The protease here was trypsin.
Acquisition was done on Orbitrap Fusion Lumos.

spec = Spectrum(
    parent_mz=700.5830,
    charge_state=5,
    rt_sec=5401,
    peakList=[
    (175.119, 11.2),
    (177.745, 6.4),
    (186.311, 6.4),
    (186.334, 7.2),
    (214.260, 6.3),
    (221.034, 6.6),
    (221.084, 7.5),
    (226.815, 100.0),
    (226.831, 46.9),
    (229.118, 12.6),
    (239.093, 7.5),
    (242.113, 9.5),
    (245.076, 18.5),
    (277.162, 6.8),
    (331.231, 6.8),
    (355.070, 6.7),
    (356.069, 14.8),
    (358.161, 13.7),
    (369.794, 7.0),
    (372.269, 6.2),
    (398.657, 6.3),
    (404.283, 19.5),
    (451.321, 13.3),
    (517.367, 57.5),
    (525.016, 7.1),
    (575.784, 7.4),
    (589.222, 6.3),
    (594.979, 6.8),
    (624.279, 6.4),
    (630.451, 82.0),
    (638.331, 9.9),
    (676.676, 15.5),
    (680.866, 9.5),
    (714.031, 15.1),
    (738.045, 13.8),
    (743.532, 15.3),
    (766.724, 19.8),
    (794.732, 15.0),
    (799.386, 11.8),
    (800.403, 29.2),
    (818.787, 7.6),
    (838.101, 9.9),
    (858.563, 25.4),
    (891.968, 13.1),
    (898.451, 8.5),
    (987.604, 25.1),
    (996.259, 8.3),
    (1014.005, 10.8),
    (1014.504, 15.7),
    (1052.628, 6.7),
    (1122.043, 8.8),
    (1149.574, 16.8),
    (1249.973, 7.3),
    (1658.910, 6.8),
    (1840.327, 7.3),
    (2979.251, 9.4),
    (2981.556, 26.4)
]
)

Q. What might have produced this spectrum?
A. [+304.2071]-VLLLDEITSALDESNK[+304.2071]HNVNEMIHR
Probability: 99%
Close rivals: none

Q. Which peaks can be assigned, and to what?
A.
- 175.119: y1
- 229.118: y5^3
- 799.386: y6
- 898.451: y7
- 891.968: y12^2
- 594.979: y12^3
- 1014.005: y14^2
- 714.031: y15^3
- 766.724: y17^3
- 800.403: y18^3
- 838.101: y19^3
- 404.283: b1
- 517.367: b2
- 630.451: b3
- 743.532: b4
- 858.563: b5
- 987.604: b6
- 245.076: internal-DE
- 358.161: internal-LDE
- 1014.504: y14^2+i

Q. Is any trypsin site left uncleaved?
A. The enzyme failed to cut after K16, giving a count of 1.

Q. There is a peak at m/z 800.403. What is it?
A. The annotation at m/z 800.403 is y18^3, which stands for the last 18 residues (TSALDESNKHNVNEMIHR), charge 3+.